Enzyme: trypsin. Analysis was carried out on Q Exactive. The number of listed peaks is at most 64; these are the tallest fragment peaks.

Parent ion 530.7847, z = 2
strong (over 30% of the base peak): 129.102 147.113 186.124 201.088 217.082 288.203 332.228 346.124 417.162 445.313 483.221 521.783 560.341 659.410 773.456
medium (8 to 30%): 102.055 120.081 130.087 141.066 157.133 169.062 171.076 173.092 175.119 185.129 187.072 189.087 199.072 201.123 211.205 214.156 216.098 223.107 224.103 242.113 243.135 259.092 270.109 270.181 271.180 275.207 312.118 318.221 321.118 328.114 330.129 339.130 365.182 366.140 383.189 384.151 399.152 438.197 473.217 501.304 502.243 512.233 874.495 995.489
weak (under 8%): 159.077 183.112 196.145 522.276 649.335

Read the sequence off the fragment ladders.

Precursor m/z 530.7847 at 2+ works out to 1059.555 Da neutral mass.

The y ions, taken from the C-terminus, build up from water plus a proton (19.018):
y1 147.113: +128.095 = K
y2 275.207: +128.094 = K
y3 332.228: +57.021 = G
y4 445.313: +113.085 = L/I
y5 560.341: +115.028 = D
y6 659.410: +99.069 = V
y7 773.456: +114.046 = N
y8 874.495: +101.039 = T
Taking the last y ion from MH+ leaves 186.07 = a gap that could be W, or A + D, or E + G

Sequence with mass gaps: (186.07 Da)TNVDLGKK. Each L may be isoleucine.

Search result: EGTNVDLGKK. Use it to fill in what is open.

EG weighs 186.064, for the gap of 186.07.
The peptide's calculated mass is 1059.556 Da.

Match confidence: 0.99
Labelled peaks:
| m/z | ion |
|---|---|
| 102.055 | a1 |
| 129.102 | y1-H2O |
| 130.087 | y1-NH3 |
| 147.113 | y1 |
| 159.077 | a2 |
| 169.062 | b2-H2O |
| 187.072 | b2 |
| 270.109 | b3-H2O |
| 275.207 | y2 |
| 332.228 | y3 |
| 384.151 | b4-H2O |
| 445.313 | y4 |
| 483.221 | b5-H2O |
| 521.783 | parent-H2O^2 |
| 522.276 | parent-NH3^2 |
| 560.341 | y5 |
| 659.410 | y6 |
| 773.456 | y7 |
| 874.495 | y8 |